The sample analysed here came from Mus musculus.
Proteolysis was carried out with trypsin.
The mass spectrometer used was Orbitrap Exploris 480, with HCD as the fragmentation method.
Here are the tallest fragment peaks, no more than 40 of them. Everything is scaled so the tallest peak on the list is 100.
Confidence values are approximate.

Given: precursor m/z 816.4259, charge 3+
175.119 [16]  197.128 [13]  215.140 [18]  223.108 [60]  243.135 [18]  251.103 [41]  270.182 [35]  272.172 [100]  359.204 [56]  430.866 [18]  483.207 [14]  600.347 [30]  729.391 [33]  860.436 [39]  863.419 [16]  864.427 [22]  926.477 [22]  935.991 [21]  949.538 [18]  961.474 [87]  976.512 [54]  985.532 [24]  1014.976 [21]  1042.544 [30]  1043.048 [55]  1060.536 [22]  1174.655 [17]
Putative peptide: SYIDVERIPVSQVTMEIQPSR [almost certain]
Theoretical neutral mass: 2446.2526 Da
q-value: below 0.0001
Source protein: Fc receptor-like S, scavenger receptor (Fcrl2, Q91YK7)
Protein positions: 195-215
Species: Mus musculus
Observed mass: 2446.256 Da
Fragment ions:
- y1, 175.12
- internal-PV, 197.13
- internal-EI-CO, 215.14
- a2, 223.11
- internal-EI, 243.14
- b2, 251.10
- y3, 359.20
- y5, 600.35
- y6, 729.39
- y7, 860.44
- b7, 863.42
- y16-H2O^2, 926.48
- y8, 961.47
- b8, 976.51
- y18^2, 1042.54
- y18^2 M+1, 1043.05
- y9, 1060.54